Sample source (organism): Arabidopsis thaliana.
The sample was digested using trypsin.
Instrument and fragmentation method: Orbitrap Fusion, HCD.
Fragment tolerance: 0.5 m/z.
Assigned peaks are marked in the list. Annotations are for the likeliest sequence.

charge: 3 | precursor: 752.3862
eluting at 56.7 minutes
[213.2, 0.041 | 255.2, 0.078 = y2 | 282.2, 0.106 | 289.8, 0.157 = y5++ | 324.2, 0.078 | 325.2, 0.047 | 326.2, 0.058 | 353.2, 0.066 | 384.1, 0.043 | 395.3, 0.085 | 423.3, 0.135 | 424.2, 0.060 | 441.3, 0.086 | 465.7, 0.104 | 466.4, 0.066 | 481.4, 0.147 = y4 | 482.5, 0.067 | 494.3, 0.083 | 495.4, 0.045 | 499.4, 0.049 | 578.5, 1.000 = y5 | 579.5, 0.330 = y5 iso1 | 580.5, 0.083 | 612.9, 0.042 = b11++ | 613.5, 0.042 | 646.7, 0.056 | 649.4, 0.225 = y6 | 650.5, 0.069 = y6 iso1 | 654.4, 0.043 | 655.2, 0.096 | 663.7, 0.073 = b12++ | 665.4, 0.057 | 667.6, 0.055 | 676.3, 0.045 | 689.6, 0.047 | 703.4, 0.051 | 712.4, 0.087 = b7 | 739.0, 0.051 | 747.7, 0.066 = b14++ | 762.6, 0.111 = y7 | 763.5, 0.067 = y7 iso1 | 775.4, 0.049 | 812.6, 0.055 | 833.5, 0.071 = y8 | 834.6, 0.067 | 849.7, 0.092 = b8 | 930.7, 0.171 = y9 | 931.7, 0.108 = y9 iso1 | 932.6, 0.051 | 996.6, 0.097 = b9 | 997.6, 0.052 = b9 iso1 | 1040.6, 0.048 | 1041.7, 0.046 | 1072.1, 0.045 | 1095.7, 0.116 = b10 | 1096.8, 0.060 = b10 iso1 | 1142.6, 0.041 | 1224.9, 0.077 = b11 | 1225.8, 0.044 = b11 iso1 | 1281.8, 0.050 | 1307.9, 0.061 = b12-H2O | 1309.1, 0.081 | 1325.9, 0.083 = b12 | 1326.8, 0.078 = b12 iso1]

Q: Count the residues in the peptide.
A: The peptide has 21 residues.

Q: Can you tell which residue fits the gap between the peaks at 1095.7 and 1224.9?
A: Observed 129.2, residue mass 129.0, matched to glutamate (E).

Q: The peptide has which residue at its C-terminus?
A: H (histidine).

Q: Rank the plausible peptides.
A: {"LAGDQNLHFVETPALAPPEVH": 0.99}

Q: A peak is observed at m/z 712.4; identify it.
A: m/z 712.4: b7, the first 7 residues (LAGDQNL), charge 1+.

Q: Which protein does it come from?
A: GTP-binding nuclear protein Ran-1 (RAN1, P41916), residues 171 to 191; it is shared, with other genes numbering 2.

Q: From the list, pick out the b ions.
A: b7, b8, b9, b10, b11, b12 and b14.